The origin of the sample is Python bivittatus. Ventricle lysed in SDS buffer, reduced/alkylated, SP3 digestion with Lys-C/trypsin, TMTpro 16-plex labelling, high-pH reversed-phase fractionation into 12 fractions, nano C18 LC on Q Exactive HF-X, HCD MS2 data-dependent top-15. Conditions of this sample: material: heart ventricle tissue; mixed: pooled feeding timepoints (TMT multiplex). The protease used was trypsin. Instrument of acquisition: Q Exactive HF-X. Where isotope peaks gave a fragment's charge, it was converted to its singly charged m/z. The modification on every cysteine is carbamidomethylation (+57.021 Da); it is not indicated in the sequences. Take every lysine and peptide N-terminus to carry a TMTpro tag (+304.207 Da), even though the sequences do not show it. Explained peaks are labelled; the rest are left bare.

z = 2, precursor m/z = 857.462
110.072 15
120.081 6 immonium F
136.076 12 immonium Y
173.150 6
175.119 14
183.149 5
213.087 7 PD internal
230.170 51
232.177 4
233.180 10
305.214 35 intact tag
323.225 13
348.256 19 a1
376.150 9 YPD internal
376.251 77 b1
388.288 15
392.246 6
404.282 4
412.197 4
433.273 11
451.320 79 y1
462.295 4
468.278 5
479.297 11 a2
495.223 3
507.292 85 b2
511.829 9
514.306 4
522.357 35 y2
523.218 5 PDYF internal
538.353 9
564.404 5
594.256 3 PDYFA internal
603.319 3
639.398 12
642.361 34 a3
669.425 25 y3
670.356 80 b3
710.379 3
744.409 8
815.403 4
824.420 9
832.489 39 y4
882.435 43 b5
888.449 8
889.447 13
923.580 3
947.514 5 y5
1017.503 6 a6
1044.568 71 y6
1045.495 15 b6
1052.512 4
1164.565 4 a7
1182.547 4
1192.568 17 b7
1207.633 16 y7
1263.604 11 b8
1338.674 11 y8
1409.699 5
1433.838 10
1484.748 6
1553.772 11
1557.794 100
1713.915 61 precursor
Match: AMYPDYFAK
Confidence in the match: confident, 99%
Chemical formula: C69[13C]14H122N12[15N]4O20S; Theoretical neutral mass: 1712.9093 Da; Intensity explained: 67%; Taxon: Python bivittatus; Precursor neutral mass: 1712.909 Da